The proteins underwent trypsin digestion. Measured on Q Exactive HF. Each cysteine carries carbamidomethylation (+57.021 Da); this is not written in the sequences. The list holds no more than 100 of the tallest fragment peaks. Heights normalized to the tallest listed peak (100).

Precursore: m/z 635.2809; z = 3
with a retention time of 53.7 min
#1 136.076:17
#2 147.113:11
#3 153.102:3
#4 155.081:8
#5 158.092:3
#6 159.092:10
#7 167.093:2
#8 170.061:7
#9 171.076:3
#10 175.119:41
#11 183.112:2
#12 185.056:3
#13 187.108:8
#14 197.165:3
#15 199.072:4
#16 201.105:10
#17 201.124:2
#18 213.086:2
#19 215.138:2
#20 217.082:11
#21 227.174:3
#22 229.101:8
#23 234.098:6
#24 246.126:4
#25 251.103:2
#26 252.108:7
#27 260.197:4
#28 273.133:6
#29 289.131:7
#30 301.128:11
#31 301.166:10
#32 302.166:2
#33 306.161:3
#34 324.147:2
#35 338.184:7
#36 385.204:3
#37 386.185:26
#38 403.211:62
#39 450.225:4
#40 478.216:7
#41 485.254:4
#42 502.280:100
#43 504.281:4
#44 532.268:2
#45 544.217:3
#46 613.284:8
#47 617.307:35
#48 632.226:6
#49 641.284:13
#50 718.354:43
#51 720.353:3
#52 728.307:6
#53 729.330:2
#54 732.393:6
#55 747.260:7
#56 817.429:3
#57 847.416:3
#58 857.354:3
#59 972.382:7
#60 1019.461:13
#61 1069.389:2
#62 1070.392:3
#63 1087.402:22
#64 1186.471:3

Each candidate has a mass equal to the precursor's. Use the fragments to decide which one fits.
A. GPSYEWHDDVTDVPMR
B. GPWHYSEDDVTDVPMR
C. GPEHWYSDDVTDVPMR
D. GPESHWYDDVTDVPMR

Candidate B: GPWHYSEDDVTDVPMR.

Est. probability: 99%
Labelled peaks:
ion	m/z
imm. Y	136.076
b2	155.081
y1-NH3	158.092
imm. W	159.092
y1	175.119
VT-H2O internal	183.112
SE-H2O internal	199.072
PM-CO internal	201.105
VT internal	201.124
SE internal	217.082
PM internal	229.101
YS internal	251.103
HY-CO internal	273.133
y2-NH3	289.131
HY internal	301.128
y2	306.161
WH internal	324.147
y3-H2O	385.204
y3-NH3	386.185
y3	403.211
a4	450.225
b4	478.216
y4-NH3	485.254
y4	502.280
b9²⁺	544.217
a5	613.284
y5	617.307
b5	641.284
y6	718.354
b6	728.307
y7	817.429
b7	857.354
b8	972.382
b9-H2O	1069.389
b9-H2O isotope	1070.392
b9	1087.402
b10	1186.471